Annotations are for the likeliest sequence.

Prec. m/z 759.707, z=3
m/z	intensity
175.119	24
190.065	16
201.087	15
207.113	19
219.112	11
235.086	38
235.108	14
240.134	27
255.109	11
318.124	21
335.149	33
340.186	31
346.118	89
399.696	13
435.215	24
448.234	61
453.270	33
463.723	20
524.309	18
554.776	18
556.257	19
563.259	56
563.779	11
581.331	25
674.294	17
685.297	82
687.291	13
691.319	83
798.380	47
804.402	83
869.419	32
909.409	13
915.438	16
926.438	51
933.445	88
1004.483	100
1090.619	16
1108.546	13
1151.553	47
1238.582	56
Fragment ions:
175.119 → y1 +R
335.149 → y2 +C[Carbamidomethyl]
448.234 → y3 +L
563.259 → y4 +D
691.319 → y5 +Q
804.402 → y6 +L
933.445 → y7 +E
1004.483 → y8 +A
1151.553 → y9 +F
1238.582 → y10 +S
346.118 → b2 +[Carbamidomethyl]-C[Carbamidomethyl]Q
556.257 → b4 +PL
685.297 → b5 +E
798.380 → b6 +L
869.419 → b7 +A
926.438 → b8 +G
674.294 → y5-NH3
915.438 → y7-H2O
909.409 → b8-NH3
1108.546 → b10-H2O
190.065 → a1
318.124 → a2
201.087 → internal-AE
207.113 → internal-SF-CO
219.112 → internal-FA
235.108 → internal-SF
340.186 → internal-PLE
453.270 → internal-PLEL
524.309 → internal-PLELA
581.331 → internal-PLELAG
Assignment: [Carbamidomethyl]-C[Carbamidomethyl]QPLELAGLSFAELQDLC[Carbamidomethyl]R [45%]

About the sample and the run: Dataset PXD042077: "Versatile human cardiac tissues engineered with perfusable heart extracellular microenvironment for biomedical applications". Taxon: Sus scrofa domesticus. Digestion was done with trypsin. MS2 spectra: HCD, acquired on Q Exactive HF.